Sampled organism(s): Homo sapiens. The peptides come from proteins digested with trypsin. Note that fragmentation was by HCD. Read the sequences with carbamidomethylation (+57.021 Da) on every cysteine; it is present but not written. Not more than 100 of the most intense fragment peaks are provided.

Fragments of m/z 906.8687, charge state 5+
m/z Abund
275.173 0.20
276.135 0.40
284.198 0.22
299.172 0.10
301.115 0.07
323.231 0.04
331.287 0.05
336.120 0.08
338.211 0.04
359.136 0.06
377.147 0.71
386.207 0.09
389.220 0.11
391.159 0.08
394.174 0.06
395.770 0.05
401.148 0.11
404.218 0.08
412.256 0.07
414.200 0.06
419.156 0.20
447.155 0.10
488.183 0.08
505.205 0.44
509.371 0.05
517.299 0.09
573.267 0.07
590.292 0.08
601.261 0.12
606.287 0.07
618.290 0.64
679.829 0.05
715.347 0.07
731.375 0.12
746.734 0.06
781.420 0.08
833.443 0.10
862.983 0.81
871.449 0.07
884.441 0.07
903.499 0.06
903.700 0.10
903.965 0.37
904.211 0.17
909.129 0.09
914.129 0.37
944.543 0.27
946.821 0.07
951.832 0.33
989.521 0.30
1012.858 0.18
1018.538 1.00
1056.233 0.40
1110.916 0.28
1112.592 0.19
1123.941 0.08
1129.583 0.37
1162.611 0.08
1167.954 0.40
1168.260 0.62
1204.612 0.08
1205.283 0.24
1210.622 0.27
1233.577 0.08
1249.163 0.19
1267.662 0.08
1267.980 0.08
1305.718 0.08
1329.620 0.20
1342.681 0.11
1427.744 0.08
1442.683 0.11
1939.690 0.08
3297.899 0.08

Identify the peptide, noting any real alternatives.
1. NDFQLIGIQDGYLSLLQDSGEVREDLRLPEGDLGKEIEQK | confident

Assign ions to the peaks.
275.173: y2
276.135: internal FQ
284.198: internal LIG
299.172: internal GIQ
301.115: internal QDG
336.120: internal DGY
359.136: b3-H2O
377.147: b3
386.207: y3-H2O
389.220: internal FQL
391.159: internal DFQ
404.218: y3
412.256: internal QLIG
414.200: internal GIQD
488.183: b4-NH3
505.205: b4
517.299: y4
590.292: a5
601.261: b5-NH3
618.290: b5
731.375: b6
862.983: y15++
871.449: y23+++
884.441: b8-NH3
914.129: y24+++
944.543: y8
951.832: y25+++
989.521: y26+++
1018.538: y27+++
1056.233: y28+++
1112.592: y19++
1129.583: y30+++
1210.622: y32+++
1249.163: y22++
1342.681: y12

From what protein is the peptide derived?
Eukaryotic translation initiation factor 5A-1 (EIF5A, P63241), residues 87 to 126.

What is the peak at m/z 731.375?
It is b6 at m/z 731.375: the first 6 residues (NDFQLI), charge 1+.

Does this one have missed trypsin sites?
After R23, R27 and K35; 3 in total.